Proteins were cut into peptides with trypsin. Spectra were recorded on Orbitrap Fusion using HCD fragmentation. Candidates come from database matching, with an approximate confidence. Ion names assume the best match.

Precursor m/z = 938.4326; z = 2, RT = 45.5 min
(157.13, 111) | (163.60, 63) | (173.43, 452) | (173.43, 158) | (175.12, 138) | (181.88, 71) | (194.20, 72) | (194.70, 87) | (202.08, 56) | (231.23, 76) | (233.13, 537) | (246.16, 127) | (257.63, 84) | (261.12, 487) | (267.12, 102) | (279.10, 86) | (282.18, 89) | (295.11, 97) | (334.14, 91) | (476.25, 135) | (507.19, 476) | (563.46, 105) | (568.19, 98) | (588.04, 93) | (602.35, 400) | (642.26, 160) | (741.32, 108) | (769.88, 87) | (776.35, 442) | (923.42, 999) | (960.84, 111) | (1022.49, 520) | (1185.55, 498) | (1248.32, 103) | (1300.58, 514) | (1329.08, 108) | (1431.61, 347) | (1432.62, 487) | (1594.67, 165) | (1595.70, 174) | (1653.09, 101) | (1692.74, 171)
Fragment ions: y1+ 175.12, y2+ 246.16, y4+ 476.25, y7+ 776.35, y8+ 923.42, y9+ 1022.49, y10+ 1185.55, y11+ 1300.58, y12+ 1431.61, y13+ 1594.67, b3+ 282.18, a2+ 157.13, internal PY-CO 233.13, internal PY 261.12, internal DY 279.10, internal PYMD 507.19, y12+ M+1 1432.62
Peptide candidates:
#1 ALPYMDYVFGNETEAR, 99%
Modified residues: none
Explained intensity: 66%
Bonds covered: 10 of 15
Measured neutral mass: 1874.851 Da
Residues whose order the peaks leave open: A1-P3, G10-E12, T13-E14